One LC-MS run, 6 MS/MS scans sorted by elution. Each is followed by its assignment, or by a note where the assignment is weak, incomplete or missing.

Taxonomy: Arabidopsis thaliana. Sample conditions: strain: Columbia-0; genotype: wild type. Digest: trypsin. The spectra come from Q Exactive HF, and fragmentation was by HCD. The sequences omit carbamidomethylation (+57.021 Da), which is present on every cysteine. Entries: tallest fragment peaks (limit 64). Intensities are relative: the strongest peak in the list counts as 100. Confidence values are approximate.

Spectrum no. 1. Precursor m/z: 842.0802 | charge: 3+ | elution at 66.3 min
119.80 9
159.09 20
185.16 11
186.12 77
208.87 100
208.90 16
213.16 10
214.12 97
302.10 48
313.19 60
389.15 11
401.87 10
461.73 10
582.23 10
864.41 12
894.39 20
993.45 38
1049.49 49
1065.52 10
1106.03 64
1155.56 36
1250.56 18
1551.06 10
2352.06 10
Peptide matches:
#1 NVVIANADGVEEGDRPEEGFHIR selected as M+1: 60%
Assignments:
y(19)++: 1049.49
y(20)++: 1106.03
y(21)++: 1155.56
b(2): 214.12
b(3): 313.19
b(11)-NH3: 1065.52
a(2): 186.12
internal-VI-CO: 185.16
internal-VI: 213.16

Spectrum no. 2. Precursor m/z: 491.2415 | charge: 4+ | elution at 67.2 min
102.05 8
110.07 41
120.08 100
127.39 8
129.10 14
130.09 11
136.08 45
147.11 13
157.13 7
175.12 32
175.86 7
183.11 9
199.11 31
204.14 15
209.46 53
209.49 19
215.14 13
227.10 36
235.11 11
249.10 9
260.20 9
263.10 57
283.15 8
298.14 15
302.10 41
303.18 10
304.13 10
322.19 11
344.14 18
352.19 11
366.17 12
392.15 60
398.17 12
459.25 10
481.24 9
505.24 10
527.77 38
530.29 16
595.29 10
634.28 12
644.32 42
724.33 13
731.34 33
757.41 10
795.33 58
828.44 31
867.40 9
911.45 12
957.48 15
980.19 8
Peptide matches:
#1 LEEHGNN[Deamidated]LPEAINAHFR: 60%
#2 LEEHGN[Deamidated]NLPEAINAHFR: 30%
Assignments, taking the likeliest candidate:
y(1): 175.12
y(2): 322.19
y(3): 459.25
y(4): 530.29
y(5): 644.32
y(6): 757.41
y(7): 828.44
y(8): 957.48
y(9)++: 527.77
y(9)+++: 352.19
b(7): 795.33
b(7)++: 398.17
a(2): 215.14
internal-PE-CO: 199.11
internal-PE: 227.10
internal-PEA: 298.14
immonium E: 102.05
immonium H: 110.07
immonium F: 120.08

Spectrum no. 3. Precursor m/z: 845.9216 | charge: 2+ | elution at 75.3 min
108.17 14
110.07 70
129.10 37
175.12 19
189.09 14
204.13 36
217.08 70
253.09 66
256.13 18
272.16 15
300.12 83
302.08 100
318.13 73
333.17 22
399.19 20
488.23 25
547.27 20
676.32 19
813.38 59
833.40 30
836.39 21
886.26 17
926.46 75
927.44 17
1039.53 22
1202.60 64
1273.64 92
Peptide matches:
#1 SETVAYLIHEDVEGK selected as M+1: 99%
Elemental formula: C74H116N18O27 | Matched intensity: 73% | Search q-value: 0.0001
Assignments:
y(2): 204.13
y(3): 333.17
y(5): 547.27
y(6): 676.32
y(7): 813.38
y(8): 926.46
y(9): 1039.53
y(10): 1202.60
y(11): 1273.64
b(2): 217.08
b(3): 318.13
b(5): 488.23
y(1)-H2O: 129.10
b(3)-H2O: 300.12
b(4)-H2O: 399.19
a(2): 189.09
internal-TVA: 272.16
immonium H: 110.07

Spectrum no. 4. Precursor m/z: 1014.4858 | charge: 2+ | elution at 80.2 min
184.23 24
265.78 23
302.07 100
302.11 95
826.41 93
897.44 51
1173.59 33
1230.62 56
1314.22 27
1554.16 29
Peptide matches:
#1 TVM[Oxidation]AGGTYGYLAPEYVYR selected as M+1: 60%
Assignments:
y(6): 826.41
y(7): 897.44
y(9): 1173.59
y(10): 1230.62

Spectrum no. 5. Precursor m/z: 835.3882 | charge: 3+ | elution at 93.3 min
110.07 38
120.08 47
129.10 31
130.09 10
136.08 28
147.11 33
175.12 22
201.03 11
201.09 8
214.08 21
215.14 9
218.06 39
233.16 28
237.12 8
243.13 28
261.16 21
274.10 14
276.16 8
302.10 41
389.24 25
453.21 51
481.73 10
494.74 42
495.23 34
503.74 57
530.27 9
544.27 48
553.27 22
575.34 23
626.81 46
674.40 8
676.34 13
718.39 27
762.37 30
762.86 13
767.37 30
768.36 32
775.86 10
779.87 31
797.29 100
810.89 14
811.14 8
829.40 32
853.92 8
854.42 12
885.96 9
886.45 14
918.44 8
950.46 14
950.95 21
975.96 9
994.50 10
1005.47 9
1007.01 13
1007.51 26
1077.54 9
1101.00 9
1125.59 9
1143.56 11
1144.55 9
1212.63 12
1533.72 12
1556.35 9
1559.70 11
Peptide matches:
#1 GCSGELELVCWSNEHAVSVLEK selected as M+1: 99%
Elemental formula: C106H167N29O37S2 | Matched intensity: 28% | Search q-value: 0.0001
Assignments:
y(1): 147.11
y(2): 276.16
y(3): 389.24
y(5): 575.34
y(6): 674.40
y(10): 1125.59
y(11): 1212.63
y(13)++: 779.87
y(14)++: 829.40
y(15)++: 885.96
y(16)++: 950.46
y(17)++: 1007.01
y(20)++: 1143.56
b(2): 218.06
y(1)-H2O: 129.10
y(1)-NH3: 130.09
internal-SGE: 274.10
immonium H: 110.07
y(17)++ iso1: 1007.51

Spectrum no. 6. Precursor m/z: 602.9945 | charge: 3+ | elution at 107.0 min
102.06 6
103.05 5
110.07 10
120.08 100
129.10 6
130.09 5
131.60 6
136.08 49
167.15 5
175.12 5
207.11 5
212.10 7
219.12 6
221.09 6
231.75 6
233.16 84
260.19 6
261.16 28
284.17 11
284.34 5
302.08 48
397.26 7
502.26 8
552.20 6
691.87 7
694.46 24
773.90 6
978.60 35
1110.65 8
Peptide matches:
#1 FLYGESMGGAVALLLHK selected as M+1: 90%
Elemental formula: C84H132N20O22S | Matched intensity: 74% | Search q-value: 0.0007
Assignments:
y(2): 284.17
y(3): 397.26
y(6): 694.46
y(10): 978.60
y(14)++: 691.87
b(2): 261.16
y(1)-H2O: 129.10
y(1)-NH3: 130.09
a(2): 233.16
internal-YG: 221.09
immonium E: 102.06
immonium H: 110.07
immonium F: 120.08
immonium Y: 136.08